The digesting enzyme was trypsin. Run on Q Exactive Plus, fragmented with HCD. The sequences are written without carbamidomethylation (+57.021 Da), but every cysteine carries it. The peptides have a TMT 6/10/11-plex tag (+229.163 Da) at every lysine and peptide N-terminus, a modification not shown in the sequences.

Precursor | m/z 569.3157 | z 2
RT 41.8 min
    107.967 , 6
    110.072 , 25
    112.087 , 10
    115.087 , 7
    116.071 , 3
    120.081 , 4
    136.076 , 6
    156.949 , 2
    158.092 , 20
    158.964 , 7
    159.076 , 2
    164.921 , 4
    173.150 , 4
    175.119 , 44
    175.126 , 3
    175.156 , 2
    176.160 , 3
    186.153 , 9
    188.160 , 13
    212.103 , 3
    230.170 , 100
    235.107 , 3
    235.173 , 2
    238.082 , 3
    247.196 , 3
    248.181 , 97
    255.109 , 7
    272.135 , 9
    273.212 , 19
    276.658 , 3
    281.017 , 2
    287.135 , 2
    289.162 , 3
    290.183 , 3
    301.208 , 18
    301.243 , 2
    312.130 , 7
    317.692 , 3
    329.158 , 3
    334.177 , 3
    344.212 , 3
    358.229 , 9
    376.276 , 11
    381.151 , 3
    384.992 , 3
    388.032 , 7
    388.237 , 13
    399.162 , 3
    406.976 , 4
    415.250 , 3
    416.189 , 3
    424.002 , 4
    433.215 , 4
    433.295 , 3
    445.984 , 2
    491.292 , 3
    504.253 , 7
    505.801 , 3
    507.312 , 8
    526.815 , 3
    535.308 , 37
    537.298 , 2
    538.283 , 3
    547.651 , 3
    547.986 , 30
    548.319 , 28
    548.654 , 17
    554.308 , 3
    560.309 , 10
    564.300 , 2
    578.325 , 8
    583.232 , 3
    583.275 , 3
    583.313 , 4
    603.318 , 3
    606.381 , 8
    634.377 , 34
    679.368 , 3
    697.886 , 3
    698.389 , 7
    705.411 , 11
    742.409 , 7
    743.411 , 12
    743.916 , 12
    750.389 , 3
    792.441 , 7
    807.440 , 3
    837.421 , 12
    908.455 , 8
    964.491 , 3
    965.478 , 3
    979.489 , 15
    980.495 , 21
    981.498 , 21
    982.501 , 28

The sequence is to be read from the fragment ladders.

For the precursor at m/z 569.3157 in charge state 2+, the neutral mass is 1136.617 Da.

The y series goes from the C-terminus, and its starting value is water plus a proton (19.018):
y1 175.119: +156.101 = R
y2 289.162: +114.043 = N
y4 433.215: +144.053 = possibly G + S (order not shown)
y5 504.253: +71.038 = A
y6 603.318: +99.065 = V
y7 750.389: +147.071 = F
y8 837.421: +87.032 = S
The whole peptide (MH+) lies 300.20 above the last y ion, matching A with the terminal +229.16

b series (read from the N-terminus; start 1.007, a proton):
b1 301.208: +300.201 = A with the terminal +229.16
b2 388.237: +87.029 = S
b3 535.308: +147.071 = F
b4 634.377: +99.069 = V
b5 705.411: +71.034 = A
b6 792.441: +87.030 = S
From the last b ion to the whole peptide (MH+, less water): 327.17 = an unresolved gap

Given the precursor mass, the b ion at 792.441 and the y ion at 289.162 break bonds that are 57.03 apart: G

Match: ASFVASGNR, calculated mass 1136.614 Da.

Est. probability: 90%
Marked peaks:
R-17 immonium	112.09
F immonium	120.08
y1-17	158.09
y1	175.12
tag ion	230.17
y2-17	272.14
a1	273.21
y2	289.16
b1	301.21
y3-17	329.16
int(SFV)	334.18
b2	388.24
y4-17	416.19
y4	433.22
y5	504.25
a3	507.31
b3	535.31
parent-18^2	560.31
y6	603.32
a4	606.38
b4	634.38
b5	705.41
y7	750.39
b6	792.44
y8	837.42